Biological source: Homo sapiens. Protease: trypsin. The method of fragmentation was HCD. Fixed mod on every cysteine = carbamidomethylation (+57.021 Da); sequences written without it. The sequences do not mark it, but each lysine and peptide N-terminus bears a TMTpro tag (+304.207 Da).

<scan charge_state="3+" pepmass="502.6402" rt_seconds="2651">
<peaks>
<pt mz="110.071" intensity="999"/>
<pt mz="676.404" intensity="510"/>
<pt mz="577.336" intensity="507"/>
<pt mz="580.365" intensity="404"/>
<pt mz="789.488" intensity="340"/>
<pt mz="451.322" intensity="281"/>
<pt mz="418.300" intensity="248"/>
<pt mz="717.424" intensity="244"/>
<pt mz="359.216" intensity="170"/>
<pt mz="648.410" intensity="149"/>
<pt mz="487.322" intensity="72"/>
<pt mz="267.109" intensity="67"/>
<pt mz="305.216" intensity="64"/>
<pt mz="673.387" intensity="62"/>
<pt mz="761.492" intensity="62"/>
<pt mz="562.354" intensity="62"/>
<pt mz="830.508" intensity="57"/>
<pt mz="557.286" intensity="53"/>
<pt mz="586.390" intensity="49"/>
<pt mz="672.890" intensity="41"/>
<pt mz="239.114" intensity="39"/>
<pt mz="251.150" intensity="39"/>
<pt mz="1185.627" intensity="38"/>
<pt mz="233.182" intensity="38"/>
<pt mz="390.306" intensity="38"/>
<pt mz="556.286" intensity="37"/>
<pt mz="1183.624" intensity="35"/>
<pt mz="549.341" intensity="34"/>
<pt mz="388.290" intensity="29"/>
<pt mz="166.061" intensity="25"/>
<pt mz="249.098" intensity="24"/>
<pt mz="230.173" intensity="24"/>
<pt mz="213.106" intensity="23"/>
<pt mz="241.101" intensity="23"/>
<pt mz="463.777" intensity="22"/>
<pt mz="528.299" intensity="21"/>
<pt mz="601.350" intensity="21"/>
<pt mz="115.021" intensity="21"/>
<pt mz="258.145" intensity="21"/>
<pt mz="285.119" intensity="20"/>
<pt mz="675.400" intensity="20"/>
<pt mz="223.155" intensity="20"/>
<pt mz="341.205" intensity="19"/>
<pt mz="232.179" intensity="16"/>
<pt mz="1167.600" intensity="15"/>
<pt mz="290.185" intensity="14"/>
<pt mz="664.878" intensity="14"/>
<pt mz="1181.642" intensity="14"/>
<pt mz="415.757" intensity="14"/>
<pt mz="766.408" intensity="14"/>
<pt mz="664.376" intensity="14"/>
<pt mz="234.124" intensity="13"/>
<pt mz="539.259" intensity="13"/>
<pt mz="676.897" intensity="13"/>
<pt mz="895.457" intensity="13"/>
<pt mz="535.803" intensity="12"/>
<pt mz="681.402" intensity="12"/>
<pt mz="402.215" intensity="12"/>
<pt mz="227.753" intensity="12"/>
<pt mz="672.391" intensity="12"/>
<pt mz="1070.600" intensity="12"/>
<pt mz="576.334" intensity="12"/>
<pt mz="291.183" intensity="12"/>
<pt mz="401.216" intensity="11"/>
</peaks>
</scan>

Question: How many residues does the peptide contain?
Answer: A total of 7 residues.

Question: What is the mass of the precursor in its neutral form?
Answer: M = (m/z − 1.00728) × 3 = 1504.899 Da.

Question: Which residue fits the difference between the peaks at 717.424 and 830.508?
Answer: Taking the difference yields 113.084, in agreement with leucine or isoleucine (L/I), residue mass 113.084.

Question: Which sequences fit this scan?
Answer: QRSLHEK
Probability correct: 0.90
Also possible: -

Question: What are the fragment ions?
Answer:
y1 451.322
y2 580.365
y3 717.424
y3 2+ 359.216
y4 830.508
y4 2+ 415.757
b3 676.404
b4 789.488
b5 2+ 463.777
b6 2+ 528.299
y2-H2O 562.354
a3 648.410
a4 761.492
internal LH-CO 223.155
internal HE-CO 239.114
internal HE-H2O 249.098
internal LH 251.150
internal HE 267.109
Imm-H 110.071
intact tag 305.216

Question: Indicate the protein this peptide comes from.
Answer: Protein spire homolog 2 (SPIRE2, Q8WWL2), residues 339 to 345.

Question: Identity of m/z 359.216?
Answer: You are looking at y3 2+ at m/z 359.216, which corresponds to the last 3 residues (HEK), charge 2+.